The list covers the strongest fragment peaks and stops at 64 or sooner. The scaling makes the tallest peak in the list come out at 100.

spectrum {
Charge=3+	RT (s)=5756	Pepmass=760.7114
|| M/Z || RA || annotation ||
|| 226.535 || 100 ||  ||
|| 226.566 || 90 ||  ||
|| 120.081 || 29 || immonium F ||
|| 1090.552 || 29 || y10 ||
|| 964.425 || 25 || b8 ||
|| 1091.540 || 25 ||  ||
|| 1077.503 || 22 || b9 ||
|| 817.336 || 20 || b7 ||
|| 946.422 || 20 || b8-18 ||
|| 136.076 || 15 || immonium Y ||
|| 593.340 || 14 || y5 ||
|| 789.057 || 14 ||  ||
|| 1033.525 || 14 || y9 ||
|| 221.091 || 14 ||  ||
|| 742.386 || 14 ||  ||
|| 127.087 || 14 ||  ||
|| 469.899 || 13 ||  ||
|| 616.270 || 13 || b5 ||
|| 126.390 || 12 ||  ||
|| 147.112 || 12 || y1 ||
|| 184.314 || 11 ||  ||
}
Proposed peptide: SDLYHNSFLLGPDEVLDFAK, probability 90%
Chemical formula: C105H154N24O33
Mass error: +0.6 ppm
Matched intensity: 41%
Bond coverage: 8 of 19
From protein: O-methyltransferase family 3 protein (FOMPIDRAFT_1110334, S8ELL7)
Residues whose order the peaks leave open: S1-H5, N6-S7, P12-V15, L16-A19

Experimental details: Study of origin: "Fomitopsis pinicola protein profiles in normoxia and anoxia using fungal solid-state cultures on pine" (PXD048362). The biological source of the sample is Fomitopsis pinicola. Digestion protease: trypsin. The data come from Orbitrap Exploris 480.